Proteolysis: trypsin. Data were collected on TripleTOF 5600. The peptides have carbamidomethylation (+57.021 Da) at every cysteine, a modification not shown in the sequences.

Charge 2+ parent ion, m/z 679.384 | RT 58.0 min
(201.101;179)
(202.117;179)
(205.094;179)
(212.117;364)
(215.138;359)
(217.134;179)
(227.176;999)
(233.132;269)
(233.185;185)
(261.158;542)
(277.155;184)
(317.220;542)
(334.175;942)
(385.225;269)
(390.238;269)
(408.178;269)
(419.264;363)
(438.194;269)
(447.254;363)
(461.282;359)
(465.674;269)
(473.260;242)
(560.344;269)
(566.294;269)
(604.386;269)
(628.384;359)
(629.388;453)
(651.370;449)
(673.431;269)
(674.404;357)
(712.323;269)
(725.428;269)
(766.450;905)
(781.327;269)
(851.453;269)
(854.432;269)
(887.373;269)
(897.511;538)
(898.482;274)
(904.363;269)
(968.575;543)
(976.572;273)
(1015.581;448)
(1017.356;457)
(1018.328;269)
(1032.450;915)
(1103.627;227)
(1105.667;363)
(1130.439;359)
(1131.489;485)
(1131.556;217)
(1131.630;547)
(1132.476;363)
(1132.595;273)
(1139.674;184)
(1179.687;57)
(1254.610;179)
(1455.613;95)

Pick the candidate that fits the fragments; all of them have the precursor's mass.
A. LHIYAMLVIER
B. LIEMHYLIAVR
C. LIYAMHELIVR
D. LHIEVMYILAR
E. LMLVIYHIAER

Best fit: C
For the b and y ions, the match counts are 1 for A, 2 for B, 7 for C, 0 for D and 0 for E.

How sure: fairly high
Explained peaks:
227.18 b2
766.45 y6
897.51 y7
629.39 y5
461.28 b4
390.24 b3
566.29 y9^2